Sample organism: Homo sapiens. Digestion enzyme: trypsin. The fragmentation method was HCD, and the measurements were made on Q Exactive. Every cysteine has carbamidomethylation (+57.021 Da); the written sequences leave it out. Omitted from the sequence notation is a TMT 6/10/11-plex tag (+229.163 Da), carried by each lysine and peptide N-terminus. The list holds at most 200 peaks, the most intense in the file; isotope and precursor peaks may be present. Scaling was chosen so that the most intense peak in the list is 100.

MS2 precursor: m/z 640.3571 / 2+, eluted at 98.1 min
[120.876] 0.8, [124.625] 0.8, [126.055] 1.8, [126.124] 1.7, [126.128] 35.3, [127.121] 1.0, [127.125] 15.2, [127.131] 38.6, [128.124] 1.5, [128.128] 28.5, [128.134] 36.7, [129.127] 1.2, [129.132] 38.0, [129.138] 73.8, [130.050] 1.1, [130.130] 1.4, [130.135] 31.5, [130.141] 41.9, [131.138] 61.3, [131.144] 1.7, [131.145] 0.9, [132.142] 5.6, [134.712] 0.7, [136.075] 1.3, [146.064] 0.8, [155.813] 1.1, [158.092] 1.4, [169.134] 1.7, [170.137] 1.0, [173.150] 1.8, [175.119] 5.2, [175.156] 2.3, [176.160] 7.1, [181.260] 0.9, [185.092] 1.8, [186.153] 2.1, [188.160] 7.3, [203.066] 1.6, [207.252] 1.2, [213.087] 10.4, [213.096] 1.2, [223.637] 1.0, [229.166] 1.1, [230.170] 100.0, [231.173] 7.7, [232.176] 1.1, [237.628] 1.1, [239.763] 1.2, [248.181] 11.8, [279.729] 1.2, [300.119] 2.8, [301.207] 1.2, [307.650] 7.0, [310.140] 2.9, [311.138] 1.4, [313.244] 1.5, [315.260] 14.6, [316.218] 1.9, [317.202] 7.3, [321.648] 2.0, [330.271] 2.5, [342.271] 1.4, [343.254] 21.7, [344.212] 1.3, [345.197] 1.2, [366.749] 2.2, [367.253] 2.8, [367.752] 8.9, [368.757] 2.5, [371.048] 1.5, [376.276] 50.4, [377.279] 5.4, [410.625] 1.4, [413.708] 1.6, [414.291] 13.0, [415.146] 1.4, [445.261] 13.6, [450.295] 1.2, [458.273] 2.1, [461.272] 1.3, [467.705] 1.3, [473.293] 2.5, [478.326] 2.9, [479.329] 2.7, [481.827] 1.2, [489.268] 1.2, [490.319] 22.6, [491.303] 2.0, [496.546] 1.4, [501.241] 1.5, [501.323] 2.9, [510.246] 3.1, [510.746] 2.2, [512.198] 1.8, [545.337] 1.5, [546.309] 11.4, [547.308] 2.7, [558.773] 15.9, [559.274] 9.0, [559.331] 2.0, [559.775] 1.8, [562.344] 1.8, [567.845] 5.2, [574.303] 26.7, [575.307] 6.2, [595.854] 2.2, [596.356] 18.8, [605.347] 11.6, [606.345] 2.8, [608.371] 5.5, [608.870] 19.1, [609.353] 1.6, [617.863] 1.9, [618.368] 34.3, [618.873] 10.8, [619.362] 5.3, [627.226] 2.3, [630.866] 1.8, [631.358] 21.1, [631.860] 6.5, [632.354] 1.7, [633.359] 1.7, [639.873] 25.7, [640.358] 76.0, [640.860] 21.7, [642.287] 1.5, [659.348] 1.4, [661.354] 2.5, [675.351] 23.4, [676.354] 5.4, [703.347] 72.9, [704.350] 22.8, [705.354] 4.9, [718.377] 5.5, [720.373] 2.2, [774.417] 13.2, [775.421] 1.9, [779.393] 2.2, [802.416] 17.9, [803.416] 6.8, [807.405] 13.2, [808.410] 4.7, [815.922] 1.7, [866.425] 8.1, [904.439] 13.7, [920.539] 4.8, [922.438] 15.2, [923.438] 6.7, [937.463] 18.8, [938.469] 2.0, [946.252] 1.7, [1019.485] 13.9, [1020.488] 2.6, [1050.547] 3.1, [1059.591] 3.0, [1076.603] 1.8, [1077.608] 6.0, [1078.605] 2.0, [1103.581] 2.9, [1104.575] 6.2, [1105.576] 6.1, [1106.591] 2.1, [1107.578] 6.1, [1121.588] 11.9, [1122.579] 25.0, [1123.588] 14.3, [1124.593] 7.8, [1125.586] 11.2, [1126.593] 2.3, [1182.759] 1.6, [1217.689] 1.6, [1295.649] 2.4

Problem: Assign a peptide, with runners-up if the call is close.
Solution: IASCGADK
Match probability: 0.99
Competing matches: none close

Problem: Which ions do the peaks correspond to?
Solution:
- reporter ion, 126.124
- reporter ion, 126.128
- reporter ion, 127.121
- reporter ion, 127.125
- reporter ion, 127.131
- reporter ion, 128.124
- reporter ion, 128.128
- reporter ion, 128.134
- reporter ion, 129.127
- reporter ion, 129.132
- reporter ion, 129.138
- reporter ion, 130.130
- reporter ion, 130.135
- reporter ion, 130.141
- reporter ion, 131.138
- reporter ion, 131.144
- reporter ion, 131.145
- reporter ion iso1, 132.142
- whole tag, 230.170
- whole tag iso1, 231.173
- whole tag iso2, 232.176
- a1, 315.260
- b1, 343.254
- y1, 376.276
- y1 iso1, 377.279
- b2, 414.291
- y2-H2O, 473.293
- y2, 491.303
- b3, 501.323
- y3, 562.344
- y4, 619.362
- parent-H2O 2+, 631.358
- parent-H2O 2+ iso1, 631.860
- a4, 633.359
- parent 2+, 640.358
- parent 2+ iso1, 640.860
- b4, 661.354
- b5, 718.377
- y5, 779.393
- y6, 866.425
- b7, 904.439
- y7, 937.463
- y7 iso1, 938.469
Another precursor seems to contribute: SQEEVPPDSDDNK, 3+, precursor 639.99. Ions: b2 445.261, y2 490.319, b3 574.303, y3 605.347, b4 703.347, y4 720.373, b5 802.416, y5 807.405, y6 922.438, y7 1019.485